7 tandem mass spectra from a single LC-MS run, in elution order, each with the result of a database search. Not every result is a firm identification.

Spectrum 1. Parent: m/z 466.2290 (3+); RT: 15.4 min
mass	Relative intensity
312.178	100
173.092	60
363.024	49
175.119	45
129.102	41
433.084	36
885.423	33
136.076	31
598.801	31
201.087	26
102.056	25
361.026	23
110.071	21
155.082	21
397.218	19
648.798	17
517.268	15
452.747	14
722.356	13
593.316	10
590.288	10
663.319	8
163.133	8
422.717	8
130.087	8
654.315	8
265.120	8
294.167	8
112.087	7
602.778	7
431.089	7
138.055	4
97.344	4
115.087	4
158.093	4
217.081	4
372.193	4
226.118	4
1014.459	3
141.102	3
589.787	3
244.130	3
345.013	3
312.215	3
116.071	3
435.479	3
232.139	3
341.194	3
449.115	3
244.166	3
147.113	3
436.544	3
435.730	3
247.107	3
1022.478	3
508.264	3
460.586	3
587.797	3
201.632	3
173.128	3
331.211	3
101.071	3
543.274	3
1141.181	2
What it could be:
#1 AEYEAHIRDHR | probable
Theoretical neutral mass: 1395.6644 Da
Share of listed intensity explained: 52%
Backbone bonds with an ion: 6 of 10
Order not shown by the fragments: A5-D9
Fragment ions:
ion	m/z
y2	312.178
a2	173.092
y1	175.119
imm. Y	136.076
y9^2	598.801
b2	201.087
imm. E	102.056
imm. H	110.071
y8^2	517.268
y7^2	452.747
y9-NH3^2	590.288
y10^2	663.319
y10-H2O^2	654.315
y2-H2O	294.167
imm. R-NH3	112.087
b10-H2O^2	602.778
y1-NH3	158.093
y8-H2O^2	508.264

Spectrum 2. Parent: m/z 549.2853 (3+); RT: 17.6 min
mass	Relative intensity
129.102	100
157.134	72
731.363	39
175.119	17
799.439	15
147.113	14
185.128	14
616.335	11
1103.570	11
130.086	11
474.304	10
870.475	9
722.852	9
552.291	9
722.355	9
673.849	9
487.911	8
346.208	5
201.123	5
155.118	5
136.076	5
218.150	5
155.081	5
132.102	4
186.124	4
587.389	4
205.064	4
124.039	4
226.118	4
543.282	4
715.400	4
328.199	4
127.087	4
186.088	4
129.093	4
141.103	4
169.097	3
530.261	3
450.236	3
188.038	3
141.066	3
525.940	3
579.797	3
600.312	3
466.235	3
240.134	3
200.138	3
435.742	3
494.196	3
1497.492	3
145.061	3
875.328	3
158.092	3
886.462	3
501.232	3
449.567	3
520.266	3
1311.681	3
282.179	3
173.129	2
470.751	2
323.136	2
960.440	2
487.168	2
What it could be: unassigned

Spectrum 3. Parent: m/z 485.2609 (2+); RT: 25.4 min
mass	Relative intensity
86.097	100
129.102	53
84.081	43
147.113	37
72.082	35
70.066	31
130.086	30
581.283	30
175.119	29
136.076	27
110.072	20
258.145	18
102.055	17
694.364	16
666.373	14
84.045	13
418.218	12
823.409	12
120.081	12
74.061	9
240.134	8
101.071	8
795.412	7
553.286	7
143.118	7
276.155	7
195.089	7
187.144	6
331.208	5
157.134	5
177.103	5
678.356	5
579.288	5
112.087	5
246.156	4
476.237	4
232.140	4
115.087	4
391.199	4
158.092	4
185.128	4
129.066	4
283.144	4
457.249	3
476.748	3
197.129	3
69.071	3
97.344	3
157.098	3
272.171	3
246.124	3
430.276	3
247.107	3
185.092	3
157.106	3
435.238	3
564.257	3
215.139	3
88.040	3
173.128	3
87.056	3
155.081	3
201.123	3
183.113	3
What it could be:
#1 RFNYIEK | possible
Fragment ions:
ion	m/z
imm. L/I	86.097
y1-H2O	129.102
imm. K-NH3	84.081
y1	147.113
y1-NH3	130.086
b4	581.283
imm. Y	136.076
y2-H2O	258.145
imm. E	102.055
b5	694.364
a5	666.373
imm. E-H2O	84.045
b3	418.218
b6	823.409
imm. F	120.081
a6	795.412
a4	553.286
y2	276.155
imm. R-NH3	112.087
int NYI	391.199
precursor-NH3^2	476.748
b4-NH3	564.257
imm. N	87.056

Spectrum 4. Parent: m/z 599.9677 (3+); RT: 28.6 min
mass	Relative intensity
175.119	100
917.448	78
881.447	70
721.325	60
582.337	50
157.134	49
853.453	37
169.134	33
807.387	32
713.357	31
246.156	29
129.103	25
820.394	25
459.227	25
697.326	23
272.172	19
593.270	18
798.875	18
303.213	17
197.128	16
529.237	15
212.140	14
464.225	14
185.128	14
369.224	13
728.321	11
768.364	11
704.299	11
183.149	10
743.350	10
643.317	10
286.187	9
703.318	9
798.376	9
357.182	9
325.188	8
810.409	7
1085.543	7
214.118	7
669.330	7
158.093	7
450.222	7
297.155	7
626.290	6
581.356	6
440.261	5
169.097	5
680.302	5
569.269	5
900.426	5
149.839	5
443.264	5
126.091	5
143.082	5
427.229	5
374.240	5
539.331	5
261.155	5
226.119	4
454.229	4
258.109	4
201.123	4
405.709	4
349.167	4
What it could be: not identified

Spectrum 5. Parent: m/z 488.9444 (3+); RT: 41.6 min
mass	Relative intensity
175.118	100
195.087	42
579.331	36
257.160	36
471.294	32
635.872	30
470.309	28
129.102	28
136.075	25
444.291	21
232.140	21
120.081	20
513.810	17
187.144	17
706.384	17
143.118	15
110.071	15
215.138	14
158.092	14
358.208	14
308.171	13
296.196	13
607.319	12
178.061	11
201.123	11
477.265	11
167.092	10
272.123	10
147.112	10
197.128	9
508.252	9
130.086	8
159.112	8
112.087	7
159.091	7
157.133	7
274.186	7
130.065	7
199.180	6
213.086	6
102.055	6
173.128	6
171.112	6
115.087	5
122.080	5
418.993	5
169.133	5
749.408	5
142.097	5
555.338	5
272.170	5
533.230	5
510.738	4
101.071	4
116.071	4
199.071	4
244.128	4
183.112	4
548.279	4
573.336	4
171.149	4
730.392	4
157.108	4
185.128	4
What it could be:
#1 GHLMGGGALVGALRR | probable
Theoretical neutral mass: 1463.8143 Da
Share of listed intensity explained: 35%
Backbone bonds with an ion: 4 of 14
Protein match: Pyruvate formate-lyase activating enzyme (Moth_0877, Q2RK45)
Protein's organism: Moorella thermoacetica
Order not shown by the fragments: G1-H2, G5-R14
Fragment ions:
ion	m/z
y1	175.118
b2	195.087
y12^2	579.331
y13^2	635.872
y11^2	513.810
imm. H	110.071
y1-NH3	158.092
b3	308.171
a2	167.092
imm. R-NH3	112.087
y5-NH3	555.338
y1-H2O	157.108

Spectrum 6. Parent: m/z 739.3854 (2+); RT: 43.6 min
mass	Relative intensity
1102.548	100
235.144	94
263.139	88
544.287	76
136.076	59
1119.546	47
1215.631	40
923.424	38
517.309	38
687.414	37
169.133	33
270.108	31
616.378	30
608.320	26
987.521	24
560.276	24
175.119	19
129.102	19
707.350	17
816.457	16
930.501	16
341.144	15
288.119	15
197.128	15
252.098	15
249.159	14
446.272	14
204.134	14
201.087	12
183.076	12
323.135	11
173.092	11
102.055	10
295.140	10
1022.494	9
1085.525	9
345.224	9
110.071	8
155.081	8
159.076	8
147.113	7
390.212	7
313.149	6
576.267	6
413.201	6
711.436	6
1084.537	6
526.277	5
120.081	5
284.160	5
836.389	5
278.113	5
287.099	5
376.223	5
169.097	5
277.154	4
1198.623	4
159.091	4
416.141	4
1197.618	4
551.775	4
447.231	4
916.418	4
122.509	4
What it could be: unknown

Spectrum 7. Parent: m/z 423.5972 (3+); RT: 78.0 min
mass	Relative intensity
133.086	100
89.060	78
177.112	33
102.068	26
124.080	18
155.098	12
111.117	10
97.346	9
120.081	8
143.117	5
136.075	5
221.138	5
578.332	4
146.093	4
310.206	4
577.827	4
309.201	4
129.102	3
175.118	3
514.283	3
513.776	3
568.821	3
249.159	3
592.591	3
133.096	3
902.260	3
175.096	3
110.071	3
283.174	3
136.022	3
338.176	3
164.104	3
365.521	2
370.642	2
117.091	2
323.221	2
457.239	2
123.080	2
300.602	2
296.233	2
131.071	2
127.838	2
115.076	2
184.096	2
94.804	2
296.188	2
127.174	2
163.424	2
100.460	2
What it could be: no reliable match

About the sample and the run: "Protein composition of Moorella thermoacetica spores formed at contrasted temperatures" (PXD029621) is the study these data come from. Species: Moorella thermoacetica ATCC 39073. The study asks how sporulation temperature affects the structure and protein composition of Moorella thermoacetica spores. Spores were produced at the optimal (55 °C) or low-limit (45 °C) temperature, and total spore protein extracts were compared by label-free shotgun proteomics on three biological replicates per temperature. Sample details: strain: ATCC 39073; material: spores; treatment: sporulation at 55 °C; medium: meat liver agar; extract: total spore protein extract. Digestion protease: trypsin. These are HCD spectra acquired on Exactive Plus.